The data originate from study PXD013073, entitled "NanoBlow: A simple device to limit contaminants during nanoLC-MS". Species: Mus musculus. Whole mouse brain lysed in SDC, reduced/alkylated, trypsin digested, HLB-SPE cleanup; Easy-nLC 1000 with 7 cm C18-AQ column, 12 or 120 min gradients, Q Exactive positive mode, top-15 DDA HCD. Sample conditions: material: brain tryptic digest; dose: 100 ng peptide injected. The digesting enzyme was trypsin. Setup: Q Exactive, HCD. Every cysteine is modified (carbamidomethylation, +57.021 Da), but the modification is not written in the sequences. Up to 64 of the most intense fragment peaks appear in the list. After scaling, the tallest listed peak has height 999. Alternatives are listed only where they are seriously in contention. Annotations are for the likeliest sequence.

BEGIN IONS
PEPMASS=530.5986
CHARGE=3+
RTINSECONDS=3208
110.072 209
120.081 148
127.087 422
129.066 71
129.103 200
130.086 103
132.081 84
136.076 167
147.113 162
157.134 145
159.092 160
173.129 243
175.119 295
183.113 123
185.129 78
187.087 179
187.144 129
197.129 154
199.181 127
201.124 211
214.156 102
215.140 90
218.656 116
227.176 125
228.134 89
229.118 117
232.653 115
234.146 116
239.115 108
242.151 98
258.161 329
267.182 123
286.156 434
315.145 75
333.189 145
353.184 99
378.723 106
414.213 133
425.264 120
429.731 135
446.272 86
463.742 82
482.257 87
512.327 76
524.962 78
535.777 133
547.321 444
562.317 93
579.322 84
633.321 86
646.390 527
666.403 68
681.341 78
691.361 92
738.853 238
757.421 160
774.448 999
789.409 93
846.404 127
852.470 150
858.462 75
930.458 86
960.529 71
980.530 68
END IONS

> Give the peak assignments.
y1 (147.113), y2 (234.146), y5 (562.317), y6 (691.361), y9^2 (535.777), y11^2 (681.341), y12^2 (738.853), b2 (229.118), y1-H2O (129.103), y1-NH3 (130.086), a2 (201.124), immonium H (110.072), immonium Y (136.076)

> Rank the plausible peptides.
LDYQHEIESLQSK
Estimated probability: 99%
Other candidates: nothing close

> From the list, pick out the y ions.
y1, y2, y5, y6, y9, y11 and y12.

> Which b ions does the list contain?
b2.

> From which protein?
CAP-Gly domain-containing linker protein 1 (Clip1, Q922J3), residues 621 to 633.